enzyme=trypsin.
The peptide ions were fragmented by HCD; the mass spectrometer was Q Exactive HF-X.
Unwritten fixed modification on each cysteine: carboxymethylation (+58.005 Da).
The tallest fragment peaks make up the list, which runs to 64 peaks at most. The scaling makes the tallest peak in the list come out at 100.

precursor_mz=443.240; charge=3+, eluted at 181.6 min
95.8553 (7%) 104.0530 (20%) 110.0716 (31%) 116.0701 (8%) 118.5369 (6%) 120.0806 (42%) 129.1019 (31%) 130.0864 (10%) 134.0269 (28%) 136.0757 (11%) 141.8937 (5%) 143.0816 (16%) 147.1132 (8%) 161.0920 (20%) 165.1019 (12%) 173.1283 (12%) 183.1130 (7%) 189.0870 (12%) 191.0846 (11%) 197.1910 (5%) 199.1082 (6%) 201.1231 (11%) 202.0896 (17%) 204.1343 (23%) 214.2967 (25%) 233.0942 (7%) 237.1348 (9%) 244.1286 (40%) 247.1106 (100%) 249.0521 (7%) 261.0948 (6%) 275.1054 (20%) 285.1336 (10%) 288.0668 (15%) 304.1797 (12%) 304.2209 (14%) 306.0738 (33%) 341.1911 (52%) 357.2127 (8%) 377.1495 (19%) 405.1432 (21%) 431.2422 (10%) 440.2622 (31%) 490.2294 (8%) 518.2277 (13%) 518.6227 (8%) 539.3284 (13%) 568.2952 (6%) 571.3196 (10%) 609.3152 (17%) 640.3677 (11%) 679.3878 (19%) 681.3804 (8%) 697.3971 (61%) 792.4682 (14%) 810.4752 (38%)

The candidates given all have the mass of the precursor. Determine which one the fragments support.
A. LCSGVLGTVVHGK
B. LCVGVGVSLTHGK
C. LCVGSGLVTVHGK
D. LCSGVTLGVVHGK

A.

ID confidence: firm
Fragment annotation:
147.1132  y1
204.1343  y2
341.1911  y3
440.2622  y4
539.3284  y5
640.3677  y6
697.3971  y7
810.4752  y8
275.1054  b2
518.2277  b5
129.1019  y1-H2O
130.0864  y1-NH3
679.3878  y7-H2O
792.4682  y8-H2O
247.1106  a2
490.2294  a5
173.1283  TV-CO internal
183.1130  TV-H2O internal
201.1231  TV internal
237.1348  VH internal
244.1286  SGV internal
249.0521  CS internal
288.0668  CSG-H2O internal
306.0738  CSG internal
357.2127  SGVL internal
405.1432  CSGV internal
110.0716  imm H